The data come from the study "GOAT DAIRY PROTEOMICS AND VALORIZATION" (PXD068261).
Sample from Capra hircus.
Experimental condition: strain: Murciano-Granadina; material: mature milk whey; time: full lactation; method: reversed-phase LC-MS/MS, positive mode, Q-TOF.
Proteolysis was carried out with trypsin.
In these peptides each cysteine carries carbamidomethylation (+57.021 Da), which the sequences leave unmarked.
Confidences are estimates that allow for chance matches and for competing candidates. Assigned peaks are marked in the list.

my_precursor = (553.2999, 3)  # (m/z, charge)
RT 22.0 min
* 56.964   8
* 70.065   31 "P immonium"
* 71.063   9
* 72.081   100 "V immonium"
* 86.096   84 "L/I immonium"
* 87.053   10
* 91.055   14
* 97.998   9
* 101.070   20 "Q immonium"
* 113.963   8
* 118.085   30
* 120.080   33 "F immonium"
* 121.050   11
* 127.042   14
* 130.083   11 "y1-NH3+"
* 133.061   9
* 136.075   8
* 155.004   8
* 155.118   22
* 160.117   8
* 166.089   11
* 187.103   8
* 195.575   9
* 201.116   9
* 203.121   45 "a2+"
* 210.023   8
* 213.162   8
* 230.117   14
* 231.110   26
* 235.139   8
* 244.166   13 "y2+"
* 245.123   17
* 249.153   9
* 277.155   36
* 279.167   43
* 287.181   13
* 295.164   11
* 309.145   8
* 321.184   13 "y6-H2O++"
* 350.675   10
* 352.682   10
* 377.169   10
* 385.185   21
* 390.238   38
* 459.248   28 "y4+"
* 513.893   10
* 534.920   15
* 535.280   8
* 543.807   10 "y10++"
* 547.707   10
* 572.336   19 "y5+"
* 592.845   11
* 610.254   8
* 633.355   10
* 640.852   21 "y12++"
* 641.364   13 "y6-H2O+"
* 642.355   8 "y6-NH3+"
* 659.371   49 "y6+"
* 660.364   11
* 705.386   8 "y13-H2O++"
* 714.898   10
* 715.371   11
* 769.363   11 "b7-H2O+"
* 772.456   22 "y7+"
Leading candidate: VMFPPQSVLSLSQPK
Confidence in the match: very likely, 90%
Modified residues: none; Molecular formula: C76H124N18O21S; Mass error: -7.9 ppm; Share of listed intensity explained: 47%; Bond coverage: 7 of 14; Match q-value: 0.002; Residues the ladder does not order: V1-F3, Q6-V8, S12-Q13, P14-K15